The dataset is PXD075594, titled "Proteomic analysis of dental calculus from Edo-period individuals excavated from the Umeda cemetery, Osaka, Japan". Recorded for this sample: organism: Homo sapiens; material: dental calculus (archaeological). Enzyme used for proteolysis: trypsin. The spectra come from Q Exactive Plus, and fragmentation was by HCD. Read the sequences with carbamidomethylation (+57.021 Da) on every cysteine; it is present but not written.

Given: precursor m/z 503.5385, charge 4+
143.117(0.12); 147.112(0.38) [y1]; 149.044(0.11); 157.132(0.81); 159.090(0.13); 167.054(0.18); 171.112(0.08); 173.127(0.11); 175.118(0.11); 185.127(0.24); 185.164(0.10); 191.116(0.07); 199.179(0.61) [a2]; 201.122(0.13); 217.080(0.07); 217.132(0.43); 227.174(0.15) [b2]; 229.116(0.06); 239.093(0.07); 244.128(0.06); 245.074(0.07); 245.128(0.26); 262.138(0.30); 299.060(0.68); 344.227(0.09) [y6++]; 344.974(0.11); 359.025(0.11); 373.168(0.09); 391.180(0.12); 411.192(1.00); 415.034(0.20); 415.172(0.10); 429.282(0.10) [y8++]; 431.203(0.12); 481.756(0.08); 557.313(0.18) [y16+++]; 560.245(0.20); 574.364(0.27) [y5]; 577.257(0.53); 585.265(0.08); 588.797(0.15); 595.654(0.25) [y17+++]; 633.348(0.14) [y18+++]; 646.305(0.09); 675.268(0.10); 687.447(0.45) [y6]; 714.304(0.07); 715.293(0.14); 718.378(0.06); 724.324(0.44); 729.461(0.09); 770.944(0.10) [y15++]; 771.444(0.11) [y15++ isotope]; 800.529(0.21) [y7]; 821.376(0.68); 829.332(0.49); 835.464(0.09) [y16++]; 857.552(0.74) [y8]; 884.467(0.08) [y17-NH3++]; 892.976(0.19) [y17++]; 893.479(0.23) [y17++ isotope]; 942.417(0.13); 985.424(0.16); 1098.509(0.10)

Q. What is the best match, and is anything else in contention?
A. ILDEGRAGENVGLLLRGTK
Match confidence: 99%
Next best: none

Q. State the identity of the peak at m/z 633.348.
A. The peak at m/z 633.348 belongs to y18+++, i.e. the last 18 residues (LDEGRAGENVGLLLRGTK), charge 3+.

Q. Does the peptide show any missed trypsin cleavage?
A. Yes, 2: after R6 and R16.

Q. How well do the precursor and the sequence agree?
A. Compared with the calculated m/z (503.5378), the error amounts to +1.3 ppm.

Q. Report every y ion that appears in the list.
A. y1, y5, y6, y7, y8, y15, y16, y17 and y18.